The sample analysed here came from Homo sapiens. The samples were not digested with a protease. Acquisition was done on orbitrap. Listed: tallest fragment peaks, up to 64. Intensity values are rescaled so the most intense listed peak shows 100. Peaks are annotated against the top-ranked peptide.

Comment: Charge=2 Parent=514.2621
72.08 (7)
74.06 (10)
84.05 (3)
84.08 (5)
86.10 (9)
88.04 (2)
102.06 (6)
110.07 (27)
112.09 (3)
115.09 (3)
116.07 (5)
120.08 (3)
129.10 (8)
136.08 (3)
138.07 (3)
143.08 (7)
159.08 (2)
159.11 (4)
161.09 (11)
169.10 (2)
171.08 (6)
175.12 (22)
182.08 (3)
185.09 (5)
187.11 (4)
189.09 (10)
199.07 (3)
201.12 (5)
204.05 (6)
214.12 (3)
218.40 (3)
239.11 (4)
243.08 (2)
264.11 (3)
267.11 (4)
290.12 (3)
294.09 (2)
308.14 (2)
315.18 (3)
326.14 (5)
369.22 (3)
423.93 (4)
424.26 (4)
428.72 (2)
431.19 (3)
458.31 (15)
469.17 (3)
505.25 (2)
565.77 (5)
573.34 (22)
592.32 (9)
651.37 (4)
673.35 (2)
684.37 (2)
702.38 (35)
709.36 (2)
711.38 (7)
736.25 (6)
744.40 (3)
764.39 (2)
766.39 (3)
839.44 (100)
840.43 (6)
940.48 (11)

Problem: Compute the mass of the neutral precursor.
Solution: 1026.510 Da, i.e. (m/z − 1.00728) × 2.

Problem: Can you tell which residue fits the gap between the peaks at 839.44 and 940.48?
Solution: That is a gap of 101.04, so it matches threonine (T) (residue mass 101.05).

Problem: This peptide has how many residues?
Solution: 9 residues long.

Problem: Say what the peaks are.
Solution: {"175.12": "y1 +R", "458.31": "y4 +GIL", "573.34": "y5 +D", "702.38": "y6 +E", "839.44": "y7 +H", "940.48": "y8 +T", "189.09": "b2 +ST", "326.14": "b3 +H", "684.37": "y6-H2O", "171.08": "b2-H2O", "308.14": "b3-H2O", "161.09": "a2", "505.25": "precursor-H2O++", "239.11": "internal-TH", "267.11": "internal-HE", "74.06": "T immonium", "84.05": "E-H2O immonium", "86.10": "L/I immonium", "88.04": "D immonium", "102.06": "E immonium", "110.07": "H immonium", "112.09": "R-NH3 immonium"}

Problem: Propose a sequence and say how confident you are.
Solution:
  STHEDGILR: confident, 99%

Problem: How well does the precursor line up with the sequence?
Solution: m/z calculated: 514.2620. Resulting error: +0.2 ppm.

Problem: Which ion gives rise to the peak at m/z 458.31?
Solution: The peak at m/z 458.31 belongs to y4, i.e. the last 4 residues (GILR), charge 1+.

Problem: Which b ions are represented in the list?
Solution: b2 and b3.